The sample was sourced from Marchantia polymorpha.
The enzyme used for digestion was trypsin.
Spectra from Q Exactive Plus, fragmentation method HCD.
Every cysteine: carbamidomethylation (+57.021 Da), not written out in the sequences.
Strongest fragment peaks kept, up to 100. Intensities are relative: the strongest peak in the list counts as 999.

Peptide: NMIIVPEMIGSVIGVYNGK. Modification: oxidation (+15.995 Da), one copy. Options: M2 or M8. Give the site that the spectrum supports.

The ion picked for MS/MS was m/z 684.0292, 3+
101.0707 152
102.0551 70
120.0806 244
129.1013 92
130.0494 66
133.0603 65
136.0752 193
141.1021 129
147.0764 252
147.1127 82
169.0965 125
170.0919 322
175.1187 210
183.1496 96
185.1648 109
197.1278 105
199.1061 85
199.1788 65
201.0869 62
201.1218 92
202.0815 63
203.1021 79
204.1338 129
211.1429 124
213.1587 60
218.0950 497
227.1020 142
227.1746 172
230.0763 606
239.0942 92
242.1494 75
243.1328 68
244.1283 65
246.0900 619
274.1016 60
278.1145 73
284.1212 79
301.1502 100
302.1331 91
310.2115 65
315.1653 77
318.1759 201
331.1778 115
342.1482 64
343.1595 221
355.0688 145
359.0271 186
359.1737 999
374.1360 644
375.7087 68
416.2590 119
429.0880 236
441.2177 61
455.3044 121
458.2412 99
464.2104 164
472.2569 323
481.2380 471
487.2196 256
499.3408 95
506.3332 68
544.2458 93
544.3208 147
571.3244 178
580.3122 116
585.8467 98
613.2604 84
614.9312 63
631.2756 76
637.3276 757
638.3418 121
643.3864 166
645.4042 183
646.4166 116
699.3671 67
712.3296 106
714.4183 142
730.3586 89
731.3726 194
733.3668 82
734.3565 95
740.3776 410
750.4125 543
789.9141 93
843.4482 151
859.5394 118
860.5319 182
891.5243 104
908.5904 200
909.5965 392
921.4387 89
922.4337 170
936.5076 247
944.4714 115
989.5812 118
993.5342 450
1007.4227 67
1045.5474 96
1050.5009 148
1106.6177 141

M8 is the site: NMIIVPEM(+15.99)IGSVIGVYNGK. The site that agrees with b2 at 246.0900, b3 at 359.1737 and y14++ at 740.3776 is M8 and not M2.

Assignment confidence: confident, 99%
Interpreted peaks: 359.1737 is b3 | 637.3276 is y6 | 374.1360 is internal PEM(+15.99) | 246.0900 is b2 | 750.4125 is y7 | 218.0950 is a2 | 481.2380 is y4 | 993.5342 is y10 | 740.3776 is y14++ | 472.2569 is b4 | 487.2196 is internal PEM(+15.99)I | 936.5076 is y9 | 318.1759 is y3 | 731.3726 is y14-H2O++ | 136.0752 is imm(Y) | 571.3244 is b5 | 227.1746 is internal II | 464.2104 is y4-NH3 | 227.1020 is internal PE | 1106.6177 is y11 | 204.1338 is y2 | 580.3122 is y5 | 331.1778 is a3 | 185.1648 is internal IV-CO | 197.1278 is internal VP | 301.1502 is y3-NH3 | 544.2458 is internal PEM(+15.99)IG | 789.9141 is y15++ | 129.1013 is y1-H2O | 199.1061 is internal PE-CO | 147.1127 is y1 | 631.2756 is internal PEM(+15.99)IGS | 278.1145 is internal YN | 102.0551 is imm(E) | 375.7087 is y7++ | 244.1283 is internal GSV | 199.1788 is internal II-CO | 310.2115 is internal IVP | 342.1482 is b3-NH3 | 213.1587 is internal IV